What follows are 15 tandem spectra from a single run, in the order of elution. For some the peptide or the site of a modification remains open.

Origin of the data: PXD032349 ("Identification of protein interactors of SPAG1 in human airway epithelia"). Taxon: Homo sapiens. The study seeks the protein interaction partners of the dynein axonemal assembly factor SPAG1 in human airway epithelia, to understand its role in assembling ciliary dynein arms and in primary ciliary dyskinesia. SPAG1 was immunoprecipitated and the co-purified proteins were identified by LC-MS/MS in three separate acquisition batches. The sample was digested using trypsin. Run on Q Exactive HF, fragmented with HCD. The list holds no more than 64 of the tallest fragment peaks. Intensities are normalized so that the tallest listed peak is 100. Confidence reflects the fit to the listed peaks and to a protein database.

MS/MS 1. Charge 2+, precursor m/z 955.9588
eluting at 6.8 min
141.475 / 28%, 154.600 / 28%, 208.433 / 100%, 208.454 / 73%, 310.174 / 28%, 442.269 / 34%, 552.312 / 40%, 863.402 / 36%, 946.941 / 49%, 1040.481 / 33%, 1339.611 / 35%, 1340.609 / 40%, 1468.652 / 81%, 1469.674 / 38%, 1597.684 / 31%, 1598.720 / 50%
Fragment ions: 310.174 y2 +YK; 552.312 y4 +KN; 1040.481 y8; 1339.611 y11 +GNQ; 1468.652 y12 +E; 1597.684 y13 +E; 863.402 y14++ +K; 442.269 b4; 1340.609 b12-H2O; 1469.674 b13-NH3; 946.941 precursor-NH3++
Best match: ALKEEGNQC[Carbamidomethyl]VNDKNYK at M+1
Reliability: 0.90
Runners-up: none found
Backbone bonds with an ion: 7 of 15; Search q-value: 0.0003; From protein: Sperm-associated antigen 1 (SPAG1, Q07617); Neutral mass: 1909.903 Da (M+1 peak); Order taken from the database: A1-L2, G6-Q8, C9-D12, K13-N14, Y15-K16

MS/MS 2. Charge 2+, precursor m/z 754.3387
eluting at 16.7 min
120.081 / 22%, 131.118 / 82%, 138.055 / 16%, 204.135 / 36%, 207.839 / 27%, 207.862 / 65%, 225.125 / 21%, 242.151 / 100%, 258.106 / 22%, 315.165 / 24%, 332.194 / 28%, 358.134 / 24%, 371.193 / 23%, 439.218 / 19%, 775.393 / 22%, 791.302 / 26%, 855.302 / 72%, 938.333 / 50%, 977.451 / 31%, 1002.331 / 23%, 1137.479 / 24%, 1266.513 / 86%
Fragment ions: 204.135 y2 +GK; 332.194 y3 +Q; 775.393 y7; 977.451 y9 +SN[Deamidated]; 1137.479 y10 +C[Carbamidomethyl]; 1266.513 y11 +E; 242.151 b2 +LQ; 371.193 b3 +E; 315.165 y3-NH3; 225.125 b2-NH3; 258.106 int(QE)
Best match: LQEC[Carbamidomethyl]SN[Deamidated]SDQLQGK
Reliability: 0.95
Runners-up: none found
Backbone bonds with an ion: 6 of 12; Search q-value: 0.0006; From protein: Protein kintoun (DNAAF2, Q9NVR5); Neutral mass: 1506.663 Da; Order taken from the database: L1-Q2, S5-N6, S7-L10, G12-K13

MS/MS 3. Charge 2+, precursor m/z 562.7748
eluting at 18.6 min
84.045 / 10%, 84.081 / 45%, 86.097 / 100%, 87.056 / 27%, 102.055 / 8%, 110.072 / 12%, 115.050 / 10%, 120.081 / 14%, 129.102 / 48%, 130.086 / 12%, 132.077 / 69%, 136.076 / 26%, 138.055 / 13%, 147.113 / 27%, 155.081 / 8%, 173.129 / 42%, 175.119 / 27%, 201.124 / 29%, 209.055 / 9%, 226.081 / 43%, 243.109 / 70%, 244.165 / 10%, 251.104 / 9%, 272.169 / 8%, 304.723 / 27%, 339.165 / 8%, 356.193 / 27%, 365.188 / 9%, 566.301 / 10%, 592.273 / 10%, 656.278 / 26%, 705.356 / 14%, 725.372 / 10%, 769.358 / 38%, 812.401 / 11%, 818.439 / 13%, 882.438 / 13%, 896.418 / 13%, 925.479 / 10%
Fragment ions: 147.113 y1 +K; 365.188 y3 +AM[Oxidation]; 656.278 y5 +QM[Dioxidation]; 769.358 y6 +I; 882.438 y7 +L; 243.109 b2 +NQ; 356.193 b3 +L; 129.102 y1-H2O; 130.086 y1-NH3; 592.273 y5-CH4SO; 705.356 y6-CH4SO; 818.439 y7-CH4SO; 226.081 b2-NH3; 339.165 b3-NH3; 87.056 a1; 84.045 imm Q-NH3; 84.081 imm K-NH3; 86.097 imm L/I
Best match: NQLIQM[Dioxidation]AM[Oxidation]K
Reliability: 0.90
Runners-up: none found
Backbone bonds with an ion: 5 of 8; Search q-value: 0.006; From protein: PIH1 domain-containing protein 2 (PIH1D2, Q8WWB5); Neutral mass: 1123.535 Da; Order taken from the database: N1-Q2, Q5-M6, A7-M8

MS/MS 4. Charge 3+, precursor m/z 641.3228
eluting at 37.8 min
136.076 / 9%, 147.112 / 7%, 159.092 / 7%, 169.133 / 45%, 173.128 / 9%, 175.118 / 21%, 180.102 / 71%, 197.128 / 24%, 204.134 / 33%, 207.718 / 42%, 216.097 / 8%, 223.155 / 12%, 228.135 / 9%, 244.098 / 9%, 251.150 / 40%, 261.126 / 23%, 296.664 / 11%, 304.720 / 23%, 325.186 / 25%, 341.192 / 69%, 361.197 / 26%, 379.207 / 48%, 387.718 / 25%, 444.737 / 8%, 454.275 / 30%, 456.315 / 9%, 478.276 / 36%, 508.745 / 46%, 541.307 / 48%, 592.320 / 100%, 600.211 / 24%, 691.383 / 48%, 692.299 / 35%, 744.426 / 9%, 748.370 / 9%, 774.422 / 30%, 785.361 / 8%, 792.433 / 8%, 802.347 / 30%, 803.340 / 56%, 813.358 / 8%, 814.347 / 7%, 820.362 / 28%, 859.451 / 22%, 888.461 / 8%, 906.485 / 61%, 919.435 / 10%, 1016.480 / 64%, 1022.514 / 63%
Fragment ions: 147.112 y1 +K; 204.134 y2 +G; 341.192 y3 +H; 454.275 y4 +L; 541.307 y5 +S; 692.299 y6 +C[Trioxidation]; 820.362 y7 +Q; 919.435 y8 +V; 1016.480 y9 +P; 508.745 y9++; 251.150 b2 +HL; 379.207 b3 +Q; 478.276 b4 +V; 592.320 b5 +N; 296.664 b5++; 691.383 b6 +V; 792.433 b7 +T; 906.485 b8 +N; 802.347 y7-H2O; 803.340 y7-NH3; 361.197 b3-H2O; 774.422 b7-H2O; 387.718 b7-H2O++; 888.461 b8-H2O; 444.737 b8-H2O++; 223.155 a2; 169.133 int(PV-CO); 197.128 int(PV); 216.097 int(TN); 228.135 int(QV); 325.186 int(PVQ)
Best match: HLQVNVTNPVQC[Trioxidation]SLHGK
Reliability: 0.90
Runners-up: none found
Backbone bonds with an ion: 15 of 16; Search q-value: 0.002; From protein: Unconventional myosin-Id (MYO1D, O94832); Neutral mass: 1920.947 Da; Order taken from the database: H1-L2

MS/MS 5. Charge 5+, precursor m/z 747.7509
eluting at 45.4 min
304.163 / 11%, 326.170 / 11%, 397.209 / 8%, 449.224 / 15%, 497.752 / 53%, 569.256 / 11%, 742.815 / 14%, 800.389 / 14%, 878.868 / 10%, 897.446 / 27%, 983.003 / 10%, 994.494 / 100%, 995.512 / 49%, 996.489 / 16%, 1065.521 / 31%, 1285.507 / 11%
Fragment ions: 304.163 y2 +ER; 800.389 y8; 897.446 y9 +P; 449.224 y9++; 994.494 y10 +P; 497.752 y10++; 1065.521 y11 +A; 1285.507 b12; 742.815 b15++ +AGA; 878.868 b19++; 326.170 int(PEV); 397.209 int(PEVA)
Best match: SRAEDGGHDTC[Carbamidomethyl]VAGAAGSGVTTLGDPEVAPPPAAAGEER at M+2
Reliability: 0.60
Runners-up: other - 0.40
Neutral mass: 3733.718 Da (M+2 peak)

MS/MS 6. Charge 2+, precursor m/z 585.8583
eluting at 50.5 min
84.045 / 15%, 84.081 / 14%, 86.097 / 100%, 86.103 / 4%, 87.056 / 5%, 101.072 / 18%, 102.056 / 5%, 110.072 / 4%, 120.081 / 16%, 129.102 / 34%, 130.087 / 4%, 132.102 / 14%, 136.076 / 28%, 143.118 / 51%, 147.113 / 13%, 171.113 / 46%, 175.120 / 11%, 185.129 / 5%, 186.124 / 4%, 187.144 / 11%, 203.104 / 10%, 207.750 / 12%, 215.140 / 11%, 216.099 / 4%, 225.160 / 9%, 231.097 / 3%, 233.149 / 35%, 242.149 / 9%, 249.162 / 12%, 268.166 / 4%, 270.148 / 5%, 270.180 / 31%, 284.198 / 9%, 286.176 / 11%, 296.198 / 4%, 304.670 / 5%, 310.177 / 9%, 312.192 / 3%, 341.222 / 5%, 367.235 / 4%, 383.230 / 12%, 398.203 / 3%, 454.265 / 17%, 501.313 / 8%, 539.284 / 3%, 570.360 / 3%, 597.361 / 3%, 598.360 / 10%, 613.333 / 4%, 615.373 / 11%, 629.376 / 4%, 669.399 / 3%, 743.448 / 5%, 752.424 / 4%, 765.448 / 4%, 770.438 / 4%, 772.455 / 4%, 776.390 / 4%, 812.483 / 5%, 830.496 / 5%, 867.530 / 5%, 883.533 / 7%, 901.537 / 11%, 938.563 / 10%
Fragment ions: 132.102 y1 +L; 233.149 y2 +T; 615.373 y6; 830.496 y8 +SK; 901.537 y9 +A; 171.113 b2 +GL; 270.180 b3 +V; 341.222 b4 +A; 867.530 b9; 938.563 b10 +A; 215.140 y2-H2O; 286.176 y3-H2O; 597.361 y6-H2O; 812.483 y8-H2O; 883.533 y9-H2O; 143.118 a2; 185.129 int(LA); 284.198 int(LVA); 312.192 int(PTL); 383.230 int(PTLA); 84.081 imm K-NH3; 86.097 imm L/I
Best match: GLVASKPTLATL
Reliability: 0.99
Runners-up: none found
Backbone bonds with an ion: 7 of 11; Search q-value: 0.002; From protein: Nischarin (NISCH, Q9Y2I1); Neutral mass: 1169.702 Da; Order taken from the database: G1-L2, S5-K6, P7-L9

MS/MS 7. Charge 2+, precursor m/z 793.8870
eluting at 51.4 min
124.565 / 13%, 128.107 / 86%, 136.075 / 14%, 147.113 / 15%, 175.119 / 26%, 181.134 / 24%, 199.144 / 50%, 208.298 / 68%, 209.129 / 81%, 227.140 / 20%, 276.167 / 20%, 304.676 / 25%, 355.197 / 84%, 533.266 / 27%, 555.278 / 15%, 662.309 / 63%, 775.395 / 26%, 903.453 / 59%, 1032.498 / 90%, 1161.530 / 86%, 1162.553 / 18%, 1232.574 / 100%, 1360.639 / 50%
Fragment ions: 175.119 y1 +R; 276.167 y2 +T; 533.266 y4 +QE; 662.309 y5 +E; 775.395 y6 +L; 903.453 y7 +Q; 1032.498 y8 +E; 1161.530 y9 +E; 1232.574 y10 +A; 1360.639 y11 +Q; 227.140 b2 +[Acetyl]-LA; 355.197 b3 +Q; 555.278 b5 +AE; 209.129 b2-H2O; 128.107 a1; 199.144 a2
Best match: [Acetyl]-LAQAEEQLEQETR
Reliability: 0.85
Runners-up: other - 0.15
Backbone bonds with an ion: 10 of 12; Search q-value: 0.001; From protein: Myosin-14 (MYH14, Q7Z406); Neutral mass: 1585.759 Da; Order taken from the database: L1-A2, Q10-E11

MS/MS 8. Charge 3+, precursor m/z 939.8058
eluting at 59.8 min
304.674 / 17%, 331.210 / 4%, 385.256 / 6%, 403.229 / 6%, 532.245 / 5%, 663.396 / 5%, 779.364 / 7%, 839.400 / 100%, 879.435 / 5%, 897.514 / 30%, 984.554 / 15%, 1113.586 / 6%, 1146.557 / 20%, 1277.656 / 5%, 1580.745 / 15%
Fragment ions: 385.256 y3 +PLR; 897.514 y9; 984.554 y10 +S; 1113.586 y11 +E; 1277.656 y24-H2O++; 779.364 b14-H2O++
Best match: M[Oxidation]PEANQLHLPNLNSQESPGTASVPLR at M+1
Reliability: 0.55
Runners-up: other - 0.45
Neutral mass: 2816.396 Da (M+1 peak)

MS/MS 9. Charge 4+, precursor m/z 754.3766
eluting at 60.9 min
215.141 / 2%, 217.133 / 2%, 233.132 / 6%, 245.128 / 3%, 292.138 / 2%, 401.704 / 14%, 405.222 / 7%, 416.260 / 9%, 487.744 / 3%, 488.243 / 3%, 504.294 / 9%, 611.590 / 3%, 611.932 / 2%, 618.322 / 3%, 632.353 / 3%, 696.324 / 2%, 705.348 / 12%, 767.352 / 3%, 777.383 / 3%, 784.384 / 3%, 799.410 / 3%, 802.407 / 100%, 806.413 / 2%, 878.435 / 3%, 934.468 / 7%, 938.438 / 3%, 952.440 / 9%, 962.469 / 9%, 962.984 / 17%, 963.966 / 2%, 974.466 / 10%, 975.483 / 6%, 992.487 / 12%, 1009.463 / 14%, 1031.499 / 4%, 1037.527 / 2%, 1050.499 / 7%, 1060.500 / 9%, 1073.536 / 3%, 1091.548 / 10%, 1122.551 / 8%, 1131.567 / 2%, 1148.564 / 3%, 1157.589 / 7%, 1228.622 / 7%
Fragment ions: 416.260 y3 +QIR; 618.322 y5 +SD; 705.348 y6 +S; 802.407 y7 +P; 401.704 y7++; 1157.589 y11; 1228.622 y12 +A; 962.469 y17++; 1148.564 y21++; 292.138 b3 +GPH; 405.222 b4 +L; 504.294 b5 +V; 632.353 b6 +Q; 992.487 b10; 1091.548 b11 +V; 1050.499 b20++; 784.384 y7-H2O; 974.466 b10-H2O; 487.744 b10-H2O++; 1073.536 b11-H2O; 217.133 int(PF-CO); 245.128 int(PF); 696.324 int(PFWAH[Carbamidomethyl]); 488.243 b10-H2O++ iso1
Best match: GPHLVQSDGTVPFWAH[Carbamidomethyl]AGNAIPSSDQIR
Reliability: 0.70
Runners-up: other - 0.30
Neutral mass: 3013.477 Da

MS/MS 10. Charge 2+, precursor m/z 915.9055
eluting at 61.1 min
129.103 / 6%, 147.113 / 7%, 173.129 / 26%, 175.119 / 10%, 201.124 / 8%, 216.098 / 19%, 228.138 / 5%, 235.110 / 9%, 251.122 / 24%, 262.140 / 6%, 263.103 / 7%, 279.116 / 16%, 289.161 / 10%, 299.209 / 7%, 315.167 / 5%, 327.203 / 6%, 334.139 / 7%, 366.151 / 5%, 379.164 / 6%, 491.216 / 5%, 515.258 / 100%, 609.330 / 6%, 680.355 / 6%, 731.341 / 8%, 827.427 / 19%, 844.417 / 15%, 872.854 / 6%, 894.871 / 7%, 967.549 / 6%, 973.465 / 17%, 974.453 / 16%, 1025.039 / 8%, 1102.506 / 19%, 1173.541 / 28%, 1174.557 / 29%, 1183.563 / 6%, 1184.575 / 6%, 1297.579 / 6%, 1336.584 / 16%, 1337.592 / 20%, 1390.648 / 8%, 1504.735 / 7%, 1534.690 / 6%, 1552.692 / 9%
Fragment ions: 175.119 y1 +R; 289.161 y2 +N; 515.258 y4 +PE; 731.341 y6 +TD; 844.417 y7 +L; 973.465 y8 +E; 1102.506 y9 +E; 1173.541 y10 +A; 1336.584 y11 +Y; 279.116 b2 +MF; 366.151 b3 +S; 1534.690 y13-NH3; 251.122 a2; 216.098 int(SQ); 235.110 int(FS); 379.164 int(SQY); 1337.592 y11 iso1
Best match: MFSQYAEELTDPENR at M+1
Reliability: 0.99
Runners-up: none found
Backbone bonds with an ion: 11 of 14; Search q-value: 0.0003; From protein: Protein kintoun (DNAAF2, Q9NVR5); Neutral mass: 1829.796 Da (M+1 peak); Order taken from the database: M1-F2, T10-D11, P12-E13

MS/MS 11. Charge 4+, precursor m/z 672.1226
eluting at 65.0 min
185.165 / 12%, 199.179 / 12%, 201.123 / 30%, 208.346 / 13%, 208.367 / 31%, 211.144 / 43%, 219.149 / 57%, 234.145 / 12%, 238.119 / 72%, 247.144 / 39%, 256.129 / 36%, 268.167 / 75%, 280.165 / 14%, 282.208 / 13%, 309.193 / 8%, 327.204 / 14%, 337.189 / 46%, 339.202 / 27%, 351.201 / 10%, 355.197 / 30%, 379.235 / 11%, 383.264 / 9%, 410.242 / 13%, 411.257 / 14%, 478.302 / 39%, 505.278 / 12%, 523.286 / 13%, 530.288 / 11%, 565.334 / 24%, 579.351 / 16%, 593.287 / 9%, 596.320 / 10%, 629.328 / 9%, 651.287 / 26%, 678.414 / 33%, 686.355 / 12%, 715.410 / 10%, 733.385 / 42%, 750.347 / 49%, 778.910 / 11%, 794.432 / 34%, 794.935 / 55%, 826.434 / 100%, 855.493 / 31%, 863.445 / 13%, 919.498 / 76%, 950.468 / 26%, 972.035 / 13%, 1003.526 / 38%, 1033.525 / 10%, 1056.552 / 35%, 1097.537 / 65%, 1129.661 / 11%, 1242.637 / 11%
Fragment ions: 234.145 y2 +SK; 919.498 y8; 1056.552 y9 +H; 1242.637 y10 +W; 826.434 y14++; 1003.526 y18++; 201.123 b2 +LS; 411.257 b4 +PI; 579.351 b6 +PA; 678.414 b7 +V; 1129.661 b12; 733.385 y6-H2O; 855.493 y8-CH4SO; 794.432 y14-CH4SO++; 280.165 b3-H2O; 383.264 a4; 238.119 int(PAS-H2O); 256.129 int(PAS); 268.167 int(PAV); 339.202 int(PLQ); 355.197 int(VPAS); 379.235 int(PIPA); 410.242 int(PLQA); 478.302 int(PIPAV); 523.286 int(PAVPAS); 565.334 int(PASVPL); 596.320 int(PLQAW); 686.355 int(PAKEM[Oxidation]I); 794.935 y14-CH4SO++ iso1
Best match: LSPIPAVPASVPLQAWHPAKEM[Oxidation]ISK at M+2
Reliability: 0.90
Runners-up: none found
Backbone bonds with an ion: 10 of 24; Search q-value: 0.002; From protein: Sperm-associated antigen 1 (SPAG1, Q07617); Neutral mass: 2684.461 Da (M+2 peak); Order taken from the database: L1-S2, P3-I4, P5-A6, P8-V11, L13-A15, P18-I23, S24-K25

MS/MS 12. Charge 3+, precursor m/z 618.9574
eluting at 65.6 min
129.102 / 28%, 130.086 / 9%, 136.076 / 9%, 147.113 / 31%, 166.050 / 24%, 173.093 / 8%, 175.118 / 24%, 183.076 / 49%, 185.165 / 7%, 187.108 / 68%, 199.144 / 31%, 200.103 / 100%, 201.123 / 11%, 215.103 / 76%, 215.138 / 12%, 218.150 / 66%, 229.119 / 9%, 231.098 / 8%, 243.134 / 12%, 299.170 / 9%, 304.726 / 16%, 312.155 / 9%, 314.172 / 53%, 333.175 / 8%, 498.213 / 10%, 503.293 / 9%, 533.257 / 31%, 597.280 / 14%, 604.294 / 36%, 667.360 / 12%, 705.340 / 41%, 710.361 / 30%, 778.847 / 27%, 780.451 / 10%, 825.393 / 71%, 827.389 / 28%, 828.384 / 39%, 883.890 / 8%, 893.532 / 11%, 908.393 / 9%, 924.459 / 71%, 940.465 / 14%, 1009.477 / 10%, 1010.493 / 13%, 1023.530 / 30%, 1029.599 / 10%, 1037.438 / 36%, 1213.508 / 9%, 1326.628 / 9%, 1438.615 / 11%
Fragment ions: 147.113 y1 +K; 218.150 y2 +A; 333.175 y3 +D; 533.257 y5 +AE; 604.294 y6 +A; 705.340 y7 +T; 1213.508 y11; 778.847 y14++ +TEL; 828.384 y15++ +V; 200.103 b2 +AQ; 299.170 b3 +V; 908.393 b8; 1037.438 b9 +E; 129.102 y1-H2O; 130.086 y1-NH3; 201.123 y2-NH3; 1438.615 y13-NH3; 883.890 y16-NH3++; 183.076 b2-NH3; 173.093 int(TA); 215.138 int(LT); 231.098 int(TE); 243.134 int(EL)
Best match: AQVTELEDELTAAEDAK, carrying a sodium ion in place of a proton (+21.982 Da) at an undetermined site
Reliability: 0.90
Runners-up: none found
From protein: Myosin-14 (MYH14, Q7Z406); Neutral mass: 1853.850 Da

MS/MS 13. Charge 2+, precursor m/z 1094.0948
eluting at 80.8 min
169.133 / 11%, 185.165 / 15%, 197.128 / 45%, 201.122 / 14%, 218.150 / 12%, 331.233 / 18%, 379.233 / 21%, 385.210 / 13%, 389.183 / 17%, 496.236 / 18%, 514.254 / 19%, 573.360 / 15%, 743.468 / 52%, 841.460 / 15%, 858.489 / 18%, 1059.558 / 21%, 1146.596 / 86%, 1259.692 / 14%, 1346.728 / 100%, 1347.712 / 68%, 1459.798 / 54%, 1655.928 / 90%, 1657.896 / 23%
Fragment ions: 218.150 y2 +AK; 331.233 y3 +L; 573.360 y5 +IE; 743.468 y7 +AV; 858.489 y8 +N[Deamidated]; 1059.558 y10 +SN; 1146.596 y11 +S; 1259.692 y12 +I; 1346.728 y13 +S; 1459.798 y14 +I; 1655.928 y16 +PV; 201.122 b2 +LS; 841.460 b8; 385.210 b4-H2O; 514.254 b5-H2O; 169.133 int(PV-CO); 197.128 int(PV)
Best match: LSTTEPVISISSNN[Deamidated]AVIELAK
Reliability: 0.95
Runners-up: none found
Backbone bonds with an ion: 12 of 20; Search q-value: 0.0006; From protein: Protein kintoun (DNAAF2, Q9NVR5); Neutral mass: 2186.175 Da; Order taken from the database: L1-S2, T3-E5, P6-V7, S12-N13, A15-V16, I17-E18, A20-K21

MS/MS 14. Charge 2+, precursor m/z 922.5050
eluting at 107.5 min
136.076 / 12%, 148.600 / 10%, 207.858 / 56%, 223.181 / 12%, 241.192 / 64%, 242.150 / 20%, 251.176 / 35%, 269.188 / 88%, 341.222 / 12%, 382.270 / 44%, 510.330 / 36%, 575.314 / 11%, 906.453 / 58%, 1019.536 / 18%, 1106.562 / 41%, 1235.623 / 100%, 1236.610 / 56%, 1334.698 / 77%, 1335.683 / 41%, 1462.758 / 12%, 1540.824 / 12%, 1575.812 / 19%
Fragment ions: 575.314 y5; 906.453 y8 +TTE; 1019.536 y9 +L; 1106.562 y10 +S; 1235.623 y11 +E; 1334.698 y12 +V; 1462.758 y13 +Q; 1575.812 y14 +L; 269.188 b2 +[Acetyl]-LL; 382.270 b3 +L; 510.330 b4 +Q; 1540.824 b14; 251.176 b2-H2O; 241.192 a2; 242.150 int(LQ)
Best match: [Acetyl]-LLLQVESLTTELSAER
Reliability: 0.85
Runners-up: other - 0.15
Backbone bonds with an ion: 9 of 15; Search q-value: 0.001; From protein: Myosin-14 (MYH14, Q7Z406); Neutral mass: 1842.995 Da; Order taken from the database: L1-L2, T9-E11, L12-A14, E15-R16

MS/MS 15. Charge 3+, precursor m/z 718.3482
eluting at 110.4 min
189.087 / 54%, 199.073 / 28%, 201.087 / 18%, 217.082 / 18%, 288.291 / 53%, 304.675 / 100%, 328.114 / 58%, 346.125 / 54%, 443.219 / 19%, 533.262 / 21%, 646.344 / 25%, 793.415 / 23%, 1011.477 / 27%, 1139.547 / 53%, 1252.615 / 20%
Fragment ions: 533.262 y4; 646.344 y5 +L; 793.415 y6 +F; 1011.477 y7 +W[Dioxidation]; 1139.547 y8 +Q; 1252.615 y9 +L; 217.082 b2 +DT; 346.125 b3 +E; 199.073 b2-H2O; 328.114 b3-H2O; 189.087 a2; 201.087 int(AE); 443.219 int(ELAE)
Best match: DTELAEELLQW[Dioxidation]FLQEEK
Reliability: 0.90
Runners-up: none found
Backbone bonds with an ion: 8 of 16; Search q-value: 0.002; From protein: Clathrin heavy chain 1 (CLTC, Q00610); Neutral mass: 2152.023 Da; Order taken from the database: D1-T2, L4-L8, Q14-K17